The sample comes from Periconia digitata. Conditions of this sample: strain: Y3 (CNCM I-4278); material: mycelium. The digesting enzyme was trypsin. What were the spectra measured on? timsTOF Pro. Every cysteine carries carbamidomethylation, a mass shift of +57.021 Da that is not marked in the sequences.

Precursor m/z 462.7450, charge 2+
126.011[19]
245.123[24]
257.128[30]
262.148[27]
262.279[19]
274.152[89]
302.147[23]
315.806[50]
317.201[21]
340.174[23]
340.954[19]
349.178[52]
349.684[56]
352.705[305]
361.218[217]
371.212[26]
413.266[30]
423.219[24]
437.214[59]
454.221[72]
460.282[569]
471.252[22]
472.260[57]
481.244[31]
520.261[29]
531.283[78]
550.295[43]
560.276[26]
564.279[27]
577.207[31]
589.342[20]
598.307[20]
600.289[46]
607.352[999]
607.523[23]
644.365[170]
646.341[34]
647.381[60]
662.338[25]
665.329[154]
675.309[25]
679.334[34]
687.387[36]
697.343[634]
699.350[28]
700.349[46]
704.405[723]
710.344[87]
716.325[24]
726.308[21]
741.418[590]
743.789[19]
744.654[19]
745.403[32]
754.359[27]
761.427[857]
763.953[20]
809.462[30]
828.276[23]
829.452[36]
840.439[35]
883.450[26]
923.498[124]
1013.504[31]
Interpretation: YGPFVSVR - 95%
Modified residues: none
Monoisotopic mass: 923.4865 Da
Precursor error: -11.9 ppm
Explained intensity: 52%
Cleavages seen: 5 of 7
Organism: Periconia digitata
Peak assignments: 302.147 int. GPF; 352.705 y6++; 361.218 y3; 460.282 y4; 564.279 b5; 589.342 y5-H2O; 607.352 y5; 704.405 y6; 761.427 y7